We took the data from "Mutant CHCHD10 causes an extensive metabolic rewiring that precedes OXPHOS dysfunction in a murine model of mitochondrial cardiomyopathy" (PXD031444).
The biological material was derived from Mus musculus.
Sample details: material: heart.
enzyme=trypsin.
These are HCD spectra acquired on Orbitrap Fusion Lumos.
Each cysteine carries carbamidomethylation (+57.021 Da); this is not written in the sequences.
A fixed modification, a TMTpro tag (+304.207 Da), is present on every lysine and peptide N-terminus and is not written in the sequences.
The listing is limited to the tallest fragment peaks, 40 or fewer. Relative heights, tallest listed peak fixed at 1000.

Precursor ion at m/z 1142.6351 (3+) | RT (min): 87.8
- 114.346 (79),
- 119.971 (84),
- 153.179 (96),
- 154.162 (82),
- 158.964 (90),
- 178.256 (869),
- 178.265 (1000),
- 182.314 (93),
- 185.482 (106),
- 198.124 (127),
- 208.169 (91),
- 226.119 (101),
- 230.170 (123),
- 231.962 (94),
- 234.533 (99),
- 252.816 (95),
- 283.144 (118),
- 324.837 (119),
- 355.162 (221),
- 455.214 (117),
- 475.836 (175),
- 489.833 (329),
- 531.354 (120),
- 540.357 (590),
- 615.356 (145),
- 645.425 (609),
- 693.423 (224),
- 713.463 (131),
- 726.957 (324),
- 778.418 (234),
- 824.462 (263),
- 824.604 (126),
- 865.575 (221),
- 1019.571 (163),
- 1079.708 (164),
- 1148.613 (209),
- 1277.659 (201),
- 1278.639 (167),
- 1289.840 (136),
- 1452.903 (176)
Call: KQLTPLYPQETQLEEQLYQQALR
ID confidence: fairly confident, 90%
Close rivals: n/a
Molecular formula: C142[13C]14H251N35[15N]4O46
Mass error: -0.5 ppm
Bonds covered: 10 of 22
Taxon: Mus musculus
Peak identities: 198.124 = PQ-CO internal; 226.119 = PQ internal; 355.162 = PQE internal; 489.833 = b3++; 531.354 = b4-H2O++; 540.357 = b4++; 615.356 = y5; 645.425 = b6++; 726.957 = b7++; 778.418 = y6; 865.575 = b2; 1019.571 = y8; 1079.708 = b4; 1148.613 = y9; 1277.659 = y10; 1289.840 = b6; 1452.903 = b7